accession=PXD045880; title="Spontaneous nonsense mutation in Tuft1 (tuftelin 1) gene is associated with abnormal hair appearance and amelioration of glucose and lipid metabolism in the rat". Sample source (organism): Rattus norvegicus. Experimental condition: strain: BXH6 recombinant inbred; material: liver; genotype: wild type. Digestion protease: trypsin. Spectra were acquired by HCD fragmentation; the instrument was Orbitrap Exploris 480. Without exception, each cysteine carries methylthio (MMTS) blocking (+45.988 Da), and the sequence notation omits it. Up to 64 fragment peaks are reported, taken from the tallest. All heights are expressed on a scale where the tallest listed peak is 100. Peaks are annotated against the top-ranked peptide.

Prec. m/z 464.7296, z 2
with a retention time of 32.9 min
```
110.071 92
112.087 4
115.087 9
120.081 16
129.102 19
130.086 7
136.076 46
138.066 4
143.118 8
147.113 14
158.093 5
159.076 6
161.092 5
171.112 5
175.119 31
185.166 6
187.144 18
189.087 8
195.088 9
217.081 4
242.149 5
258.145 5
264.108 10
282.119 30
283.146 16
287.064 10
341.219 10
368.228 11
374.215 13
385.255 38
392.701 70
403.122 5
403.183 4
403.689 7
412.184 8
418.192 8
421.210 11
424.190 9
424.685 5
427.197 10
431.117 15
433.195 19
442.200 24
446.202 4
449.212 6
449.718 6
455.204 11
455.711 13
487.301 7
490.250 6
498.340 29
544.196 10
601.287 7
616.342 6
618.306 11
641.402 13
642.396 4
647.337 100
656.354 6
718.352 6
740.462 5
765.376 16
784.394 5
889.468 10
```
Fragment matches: 110.071 = Imm-H; 112.087 = Imm-R-NH3; 158.093 = y1-NH3; 175.119 = y1; 195.088 = internal GH; 264.108 = b3-H2O; 282.119 = b3; 287.064 = internal HC; 368.228 = y3-NH3; 385.255 = y3; 392.701 = y6++; 403.122 = a4; 421.210 = y7++; 431.117 = b4; 498.340 = y4; 544.196 = b5; 647.337 = y5; 784.394 = y6
Assignment: SGHCIPLR (99%)
Elemental formula: C38H65N13O10S2; Calculated monoisotopic mass: 927.4419 Da; Error: +3.0 ppm; Bond coverage: 6 of 7; Precursor neutral mass: 927.445 Da